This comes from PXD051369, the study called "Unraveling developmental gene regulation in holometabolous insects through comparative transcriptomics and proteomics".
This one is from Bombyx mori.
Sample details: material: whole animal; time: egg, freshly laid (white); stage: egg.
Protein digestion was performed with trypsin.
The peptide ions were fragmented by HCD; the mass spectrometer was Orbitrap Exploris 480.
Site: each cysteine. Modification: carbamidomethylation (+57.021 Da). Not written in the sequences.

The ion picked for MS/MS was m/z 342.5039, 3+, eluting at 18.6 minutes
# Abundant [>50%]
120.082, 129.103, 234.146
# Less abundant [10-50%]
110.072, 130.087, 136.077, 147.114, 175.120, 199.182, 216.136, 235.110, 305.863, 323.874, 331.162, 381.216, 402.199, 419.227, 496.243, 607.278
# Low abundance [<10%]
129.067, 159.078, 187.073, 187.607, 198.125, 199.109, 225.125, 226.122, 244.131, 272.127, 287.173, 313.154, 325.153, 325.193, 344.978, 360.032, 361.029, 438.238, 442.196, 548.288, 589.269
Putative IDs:
1. SKDAQDFSK - 0.99
Modified residues: none; Molecular formula: C43H68N12O17; Calculated mass: 1024.4825 Da; Precursor error: +7.1 ppm; Explained intensity: 68%; Bond coverage: 7 of 8; Observed mass: 1024.490 Da
Ions assigned:
120.082,imm. F
129.103,y1-H2O
130.087,y1-NH3
147.114,y1
159.078,int DA-CO
187.073,int DA
198.125,b2-H2O
199.109,b2-NH3
216.136,b2
234.146,y2
235.110,int FS
244.131,int KD
313.154,b3-H2O
331.162,b3
381.216,y3
402.199,b4
496.243,y4
607.278,y5-NH3